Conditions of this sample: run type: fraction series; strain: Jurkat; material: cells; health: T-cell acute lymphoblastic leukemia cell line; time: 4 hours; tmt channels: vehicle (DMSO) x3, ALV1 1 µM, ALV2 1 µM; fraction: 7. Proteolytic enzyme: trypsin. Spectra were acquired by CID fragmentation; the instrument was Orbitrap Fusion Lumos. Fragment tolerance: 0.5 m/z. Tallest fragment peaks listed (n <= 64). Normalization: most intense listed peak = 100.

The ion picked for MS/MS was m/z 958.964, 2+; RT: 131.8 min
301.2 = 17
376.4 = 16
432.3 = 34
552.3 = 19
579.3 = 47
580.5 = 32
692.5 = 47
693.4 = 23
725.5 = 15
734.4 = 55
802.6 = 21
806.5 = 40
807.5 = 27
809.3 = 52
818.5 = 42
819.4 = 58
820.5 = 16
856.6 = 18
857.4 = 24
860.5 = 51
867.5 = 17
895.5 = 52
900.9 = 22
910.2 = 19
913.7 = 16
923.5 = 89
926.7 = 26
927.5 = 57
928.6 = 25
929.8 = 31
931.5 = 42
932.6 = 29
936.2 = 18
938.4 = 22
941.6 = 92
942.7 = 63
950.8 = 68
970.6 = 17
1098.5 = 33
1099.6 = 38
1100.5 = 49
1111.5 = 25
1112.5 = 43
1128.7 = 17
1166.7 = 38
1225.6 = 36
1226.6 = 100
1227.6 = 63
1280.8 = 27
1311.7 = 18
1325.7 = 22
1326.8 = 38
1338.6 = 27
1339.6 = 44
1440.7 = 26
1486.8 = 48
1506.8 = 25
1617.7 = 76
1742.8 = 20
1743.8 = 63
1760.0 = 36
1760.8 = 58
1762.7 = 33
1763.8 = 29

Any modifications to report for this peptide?
Yes, this peptide carries a TMT 6/10/11-plex tag on the N-terminus.

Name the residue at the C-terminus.
Arginine (R)

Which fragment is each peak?
y7+	819.4
y9+	1111.5
y10+	1225.6
y11+	1338.6
y13++	809.3
b1+	301.2
b2+	432.3
b3+	579.3
b4+	692.5
b5+	806.5
b7+	1098.5
b8+	1226.6
b9+	1325.7
b13+	1742.8
prec-NH3++	950.8
b4+ isotope	693.4
b5+ isotope	807.5
y7+ isotope	820.5
b8+ isotope	1227.6

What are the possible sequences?
[TMT6plex]-AMFINYEQVNMGDR - 99%

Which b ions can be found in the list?
b1, b2, b3, b4, b5, b7, b8, b9 and b13.

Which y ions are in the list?
y7, y9, y10, y11 and y13.

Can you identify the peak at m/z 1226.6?
mz=1226.6; ion=b8+; description=the first 8 residues (AMFINYEQ), charge 1+